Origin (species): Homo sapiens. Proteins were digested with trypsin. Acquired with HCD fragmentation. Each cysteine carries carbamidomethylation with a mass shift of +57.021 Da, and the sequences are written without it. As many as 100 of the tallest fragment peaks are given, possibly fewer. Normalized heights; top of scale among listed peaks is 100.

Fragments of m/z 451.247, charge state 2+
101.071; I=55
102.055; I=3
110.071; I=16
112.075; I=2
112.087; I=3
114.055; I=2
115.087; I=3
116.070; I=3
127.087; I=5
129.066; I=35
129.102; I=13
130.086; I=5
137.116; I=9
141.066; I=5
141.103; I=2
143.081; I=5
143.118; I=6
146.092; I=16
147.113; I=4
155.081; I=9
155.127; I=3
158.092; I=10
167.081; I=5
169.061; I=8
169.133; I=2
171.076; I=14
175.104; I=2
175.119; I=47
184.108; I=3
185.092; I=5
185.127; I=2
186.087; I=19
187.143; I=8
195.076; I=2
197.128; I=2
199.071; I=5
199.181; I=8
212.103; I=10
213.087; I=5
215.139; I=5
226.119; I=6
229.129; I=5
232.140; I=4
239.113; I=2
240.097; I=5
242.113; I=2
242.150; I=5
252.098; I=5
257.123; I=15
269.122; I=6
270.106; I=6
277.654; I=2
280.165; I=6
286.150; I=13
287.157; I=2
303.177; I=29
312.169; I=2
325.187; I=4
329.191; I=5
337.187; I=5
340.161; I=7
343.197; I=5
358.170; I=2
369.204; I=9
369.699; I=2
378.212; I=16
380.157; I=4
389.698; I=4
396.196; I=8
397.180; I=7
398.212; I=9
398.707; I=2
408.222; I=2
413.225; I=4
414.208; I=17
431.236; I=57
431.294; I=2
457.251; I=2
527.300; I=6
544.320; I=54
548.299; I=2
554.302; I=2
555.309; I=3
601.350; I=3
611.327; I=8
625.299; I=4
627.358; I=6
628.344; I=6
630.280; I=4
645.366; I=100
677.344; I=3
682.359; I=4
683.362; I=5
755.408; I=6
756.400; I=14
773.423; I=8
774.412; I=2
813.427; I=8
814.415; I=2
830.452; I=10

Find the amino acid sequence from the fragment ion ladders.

The precursor, m/z 451.247 with charge state 2+, has neutral mass 900.479 Da.

From a start of water plus a proton (19.018), the y ions read from the C-terminal end:
y1 175.119: +156.101 = R
y2 303.177: +128.058 = Q
y3 431.236: +128.059 = Q
y4 544.320: +113.084 = L/I
y5 645.366: +101.046 = T
y6 773.423: +128.057 = Q
y7 830.452: +57.029 = G
From the final y ion to the whole peptide (MH+): 71.03 = A

b ions: N-terminus first, starting mass one proton (1.007):
b(n) 129.066: +128.059 = a gap consistent with Q, or A + G
b(n) 257.123: +128.057 = Q
b(n) 358.170: +101.047 = T

The matching peptide is AGQTLQQR; 900.478 Da is its calculated mass. The ladders do not distinguish L from I.

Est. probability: 99%
Labelled peaks: 645.366 -> y5+ | 431.236 -> y3+ | 101.071 -> a2+ | 544.320 -> y4+ | 175.119 -> y1+ | 129.066 -> b2+ | 303.177 -> y2+ | 186.087 -> int(GQ) | 414.208 -> y3-NH3+ | 378.212 -> y6-H2O++ | 257.123 -> b3+ | 756.400 -> y6-NH3+ | 286.150 -> y2-NH3+ | 830.452 -> y7+ | 158.092 -> y1-NH3+ | 773.423 -> y6+ | 187.143 -> int(TL-CO) | 813.427 -> y7-NH3+ | 340.161 -> b4-H2O+ | 755.408 -> y6-H2O+ | 627.358 -> y5-H2O+ | 628.344 -> y5-NH3+ | 343.197 -> int(QTL) | 229.129 -> a3+ | 215.139 -> int(TL) | 240.097 -> b3-NH3+ | 242.150 -> int(LQ) | 413.225 -> y3-H2O+ | 325.187 -> int(QTL-H2O) | 112.087 -> Imm-R-NH3 | 358.170 -> b4+ | 197.128 -> int(TL-H2O) | 239.113 -> b3-H2O+